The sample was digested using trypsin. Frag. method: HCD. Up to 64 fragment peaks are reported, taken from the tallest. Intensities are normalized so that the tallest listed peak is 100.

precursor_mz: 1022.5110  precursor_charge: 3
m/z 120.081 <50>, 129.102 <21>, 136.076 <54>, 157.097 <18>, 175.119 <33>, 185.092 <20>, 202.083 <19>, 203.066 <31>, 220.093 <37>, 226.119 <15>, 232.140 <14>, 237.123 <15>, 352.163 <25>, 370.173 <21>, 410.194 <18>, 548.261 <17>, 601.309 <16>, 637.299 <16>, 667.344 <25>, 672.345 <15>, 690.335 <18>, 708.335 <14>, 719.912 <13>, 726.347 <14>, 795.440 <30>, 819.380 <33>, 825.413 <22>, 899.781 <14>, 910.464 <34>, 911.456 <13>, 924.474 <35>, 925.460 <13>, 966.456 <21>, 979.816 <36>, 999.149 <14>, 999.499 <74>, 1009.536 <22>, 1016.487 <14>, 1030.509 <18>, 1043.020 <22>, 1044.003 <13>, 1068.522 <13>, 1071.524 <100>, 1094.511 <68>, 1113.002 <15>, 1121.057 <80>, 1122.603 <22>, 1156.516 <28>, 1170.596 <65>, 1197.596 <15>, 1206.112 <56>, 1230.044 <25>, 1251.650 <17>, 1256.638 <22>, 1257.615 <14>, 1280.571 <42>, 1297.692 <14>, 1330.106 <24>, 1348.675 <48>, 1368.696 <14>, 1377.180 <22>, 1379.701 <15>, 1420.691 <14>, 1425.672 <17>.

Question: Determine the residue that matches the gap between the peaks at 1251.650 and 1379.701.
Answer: Observed difference: 128.051. Matching residue: glutamine (Q). Residue mass: 128.059.

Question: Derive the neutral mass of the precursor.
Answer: In daltons, 3064.511, from (m/z − 1.00728) × 3.

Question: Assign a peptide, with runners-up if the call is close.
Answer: AGPSGPSTAVVGSPQETYQELVDKSEYLR
Estimated confidence: 0.99

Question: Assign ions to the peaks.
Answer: {"129.102": "int. VG-CO", "136.076": "imm. Y", "157.097": "int. VG", "175.119": "y1", "185.092": "int. PS", "226.119": "b3", "352.163": "b5-H2O", "370.173": "b5", "637.299": "b8-H2O", "667.344": "y5", "708.335": "b9-H2O", "726.347": "b9", "795.440": "y6", "825.413": "b10", "910.464": "y7", "924.474": "b11", "979.816": "y27+++", "999.499": "y16++", "1009.536": "y8", "1016.487": "prec-H2O+++", "1043.020": "y17++", "1068.522": "b13", "1071.524": "y18++", "1121.057": "y19++", "1122.603": "y9", "1170.596": "y20++", "1197.596": "y21-NH3++", "1206.112": "y21++", "1251.650": "y10", "1256.638": "y22++", "1348.675": "y24++", "1368.696": "y25-NH3++", "1377.180": "y25++", "1379.701": "y11", "1420.691": "y26++"}